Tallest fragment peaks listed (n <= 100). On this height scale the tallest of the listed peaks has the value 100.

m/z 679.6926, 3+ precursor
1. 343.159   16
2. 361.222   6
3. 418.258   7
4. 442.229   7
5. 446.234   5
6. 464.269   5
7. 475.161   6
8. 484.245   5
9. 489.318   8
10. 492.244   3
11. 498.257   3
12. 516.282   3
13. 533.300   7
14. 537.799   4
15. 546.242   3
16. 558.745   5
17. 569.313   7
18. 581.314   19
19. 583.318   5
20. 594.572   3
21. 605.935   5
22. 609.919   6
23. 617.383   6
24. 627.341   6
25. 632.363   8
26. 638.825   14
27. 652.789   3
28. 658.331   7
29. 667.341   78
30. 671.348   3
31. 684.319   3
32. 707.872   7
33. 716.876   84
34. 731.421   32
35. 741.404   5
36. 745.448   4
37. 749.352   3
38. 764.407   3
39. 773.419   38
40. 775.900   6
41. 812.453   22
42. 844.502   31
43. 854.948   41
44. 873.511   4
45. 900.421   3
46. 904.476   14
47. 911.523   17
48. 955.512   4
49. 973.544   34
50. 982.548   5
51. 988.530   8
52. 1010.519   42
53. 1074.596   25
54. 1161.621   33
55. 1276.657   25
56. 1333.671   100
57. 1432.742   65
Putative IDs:
#1 GASIYIVGDSTEINQKVSR (confident)
Monoisotopic mass: 2036.0538 Da; Explained intensity: 72%; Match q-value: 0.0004; Residues the ladder does not order: G1-I4, V17-R19
Peaks accounted for:
y12 1333.67
y13++ 716.88
y12++ 667.34
y13 1432.74
y15++ 854.95
y14++ 773.42
y8 973.54
y10 1161.62
y6 731.42
y7 844.50
y9 1074.60
y11 1276.66
y10++ 581.31
y11++ 638.83
y4 489.32
y13-H2O++ 707.87
y12-H2O++ 658.33
y3 361.22
y5 617.38
y9++ 537.80
y14-H2O++ 764.41
b5 492.24

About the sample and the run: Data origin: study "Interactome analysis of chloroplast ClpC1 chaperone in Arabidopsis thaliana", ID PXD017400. Source species: Arabidopsis thaliana. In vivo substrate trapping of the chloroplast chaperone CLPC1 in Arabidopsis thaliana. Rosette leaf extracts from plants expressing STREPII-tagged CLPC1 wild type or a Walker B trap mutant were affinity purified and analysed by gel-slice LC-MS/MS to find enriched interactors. The sample: material: rosette leaf, StrepTactin affinity eluate. Enzymatic digestion was performed using trypsin. Instrument = Q Exactive.